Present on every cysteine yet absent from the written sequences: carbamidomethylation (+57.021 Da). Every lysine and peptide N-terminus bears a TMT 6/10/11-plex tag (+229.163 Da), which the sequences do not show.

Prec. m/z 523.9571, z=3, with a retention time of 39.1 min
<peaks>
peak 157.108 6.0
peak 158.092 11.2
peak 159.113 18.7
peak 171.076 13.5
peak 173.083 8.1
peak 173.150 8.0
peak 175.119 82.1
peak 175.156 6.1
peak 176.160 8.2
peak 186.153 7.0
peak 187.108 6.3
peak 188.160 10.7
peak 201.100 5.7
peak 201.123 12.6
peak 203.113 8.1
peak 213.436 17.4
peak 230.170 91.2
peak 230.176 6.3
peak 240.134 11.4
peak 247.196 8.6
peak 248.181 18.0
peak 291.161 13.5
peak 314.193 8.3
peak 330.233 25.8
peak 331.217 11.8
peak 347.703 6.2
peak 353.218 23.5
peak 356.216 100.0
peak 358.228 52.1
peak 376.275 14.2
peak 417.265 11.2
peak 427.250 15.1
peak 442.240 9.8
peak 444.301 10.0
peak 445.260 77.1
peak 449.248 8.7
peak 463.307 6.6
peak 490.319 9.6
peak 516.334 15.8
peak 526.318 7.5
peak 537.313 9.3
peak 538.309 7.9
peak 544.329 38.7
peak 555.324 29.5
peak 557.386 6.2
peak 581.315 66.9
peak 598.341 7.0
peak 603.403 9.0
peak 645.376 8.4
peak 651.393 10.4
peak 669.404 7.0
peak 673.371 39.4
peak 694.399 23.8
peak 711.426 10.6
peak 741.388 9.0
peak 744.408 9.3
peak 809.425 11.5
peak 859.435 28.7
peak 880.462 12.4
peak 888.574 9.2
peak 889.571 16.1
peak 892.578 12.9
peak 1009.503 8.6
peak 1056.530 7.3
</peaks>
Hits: {"QSVEADIN[-17.0265]GLRR": "70%", "something else": "30%"}
Measured neutral mass: 1568.849 Da
Assignments:
y1: 175.119
y2: 331.217
y3: 444.301
y5: 598.341
y6: 711.426
y6++: 356.216
y8++: 449.248
b1: 358.228
b2: 445.260
b3: 544.329
b4: 673.371
b5: 744.408
b6: 859.435
y1-H2O: 157.108
y1-NH3: 158.092
y2-NH3: 314.193
y5-NH3: 581.315
y5-NH3++: 291.161
y6-NH3: 694.399
y6-NH3++: 347.703
y7-NH3: 809.425
y8-NH3: 880.462
y9-NH3: 1009.503
b2-H2O: 427.250
b3-H2O: 526.318
a1: 330.233
a2: 417.265
a3: 516.334
a4: 645.376
SV-CO internal: 159.113
SV internal: 187.108
whole tag: 230.170

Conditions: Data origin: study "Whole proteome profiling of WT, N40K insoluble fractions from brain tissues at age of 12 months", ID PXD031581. Sampled organism(s): Mus musculus. Conditions of this sample: run type: fraction series; material: hippocampus; time: 12 months of age; extract: RIPA-insoluble fraction (8 M urea, 2% SDS); tmt mix: wild type and N40K transgenic; fraction: 29. Proteolysis was carried out with trypsin. Instrument and fragmentation method: Q Exactive HF, HCD.